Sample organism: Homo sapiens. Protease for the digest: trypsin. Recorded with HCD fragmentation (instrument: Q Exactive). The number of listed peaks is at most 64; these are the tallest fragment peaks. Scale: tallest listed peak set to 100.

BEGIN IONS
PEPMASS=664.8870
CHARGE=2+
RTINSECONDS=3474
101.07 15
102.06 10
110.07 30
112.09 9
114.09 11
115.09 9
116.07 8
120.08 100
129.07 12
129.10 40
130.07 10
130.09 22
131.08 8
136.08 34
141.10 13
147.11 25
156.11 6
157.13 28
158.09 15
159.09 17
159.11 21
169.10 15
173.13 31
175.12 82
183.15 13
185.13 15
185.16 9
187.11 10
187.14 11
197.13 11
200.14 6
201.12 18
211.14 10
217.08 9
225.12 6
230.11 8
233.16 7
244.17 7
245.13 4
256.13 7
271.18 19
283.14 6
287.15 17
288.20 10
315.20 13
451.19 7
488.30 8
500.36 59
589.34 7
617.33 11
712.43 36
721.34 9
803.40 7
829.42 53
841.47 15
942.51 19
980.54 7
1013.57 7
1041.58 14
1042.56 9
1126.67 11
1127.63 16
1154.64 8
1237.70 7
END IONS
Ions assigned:
112.09  imm. R-NH3
120.08  imm. F
157.13  a_2
158.09  y_1-NH3
175.12  y_1
185.13  b_2
271.18  y_2-NH3
288.20  y_2
488.30  b_4
500.36  y_4
589.34  a_5
617.33  b_5
712.43  y_6
829.42  b_7
841.47  y_7
942.51  b_8
980.54  y_8-NH3
1013.57  a_9
1041.58  b_9
1127.63  y_9-NH3
1154.64  b_10
Likeliest peptide: ALFRQ[Deamidated]PDLVLR
Match confidence: 99%
Alternative assignments: none in contention
Modifications: deamidation on Q5
Molecular formula: C61H101N17O16
Precursor error: -1.3 ppm
Matched intensity: 49%
Backbone bonds with an ion: 7 of 10
Species: Homo sapiens
Stretches of unproven order: A1-L2, F3-R4, P6-D7